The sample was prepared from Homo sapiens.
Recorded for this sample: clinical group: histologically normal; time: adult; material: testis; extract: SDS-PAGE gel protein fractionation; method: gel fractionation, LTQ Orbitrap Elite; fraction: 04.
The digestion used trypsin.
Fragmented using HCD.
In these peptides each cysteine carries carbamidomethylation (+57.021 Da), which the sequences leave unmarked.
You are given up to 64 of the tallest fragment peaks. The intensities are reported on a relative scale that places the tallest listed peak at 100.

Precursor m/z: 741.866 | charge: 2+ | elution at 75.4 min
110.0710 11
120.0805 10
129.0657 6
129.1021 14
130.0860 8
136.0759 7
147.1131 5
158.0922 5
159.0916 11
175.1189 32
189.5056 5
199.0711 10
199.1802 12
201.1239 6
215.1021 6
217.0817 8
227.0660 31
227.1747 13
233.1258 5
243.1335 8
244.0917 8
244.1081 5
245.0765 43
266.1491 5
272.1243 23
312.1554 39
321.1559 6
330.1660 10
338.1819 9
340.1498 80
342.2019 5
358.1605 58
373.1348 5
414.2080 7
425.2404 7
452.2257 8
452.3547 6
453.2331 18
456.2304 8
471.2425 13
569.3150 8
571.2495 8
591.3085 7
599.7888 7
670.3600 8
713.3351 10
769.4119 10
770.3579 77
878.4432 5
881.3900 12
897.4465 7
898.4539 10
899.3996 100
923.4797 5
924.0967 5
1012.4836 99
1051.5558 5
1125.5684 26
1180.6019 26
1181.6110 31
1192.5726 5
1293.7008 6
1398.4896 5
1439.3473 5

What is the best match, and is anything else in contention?
[+42.0106]-SDLLLEGFNNYR
How sure: 99%
Close rivals: none

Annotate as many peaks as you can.
120.0805: immonium F, 136.0759: immonium Y, 158.0922: y1-17, 175.1189: y1, 199.1802: internal LL-28, 217.0817: a2, 227.0660: b2-18, 227.1747: internal LL, 243.1335: internal LE, 245.0765: b2, 321.1559: y2-17, 330.1660: a3, 338.1819: y2, 340.1498: b3-18, 342.2019: internal DLL, 358.1605: b3, 452.2257: y3, 453.2331: b4-18, 471.2425: b4, 713.3351: y5, 770.3579: y6, 881.3900: y7-18, 899.3996: y7, 1012.4836: y8, 1125.5684: y9

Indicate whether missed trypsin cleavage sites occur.
None were missed.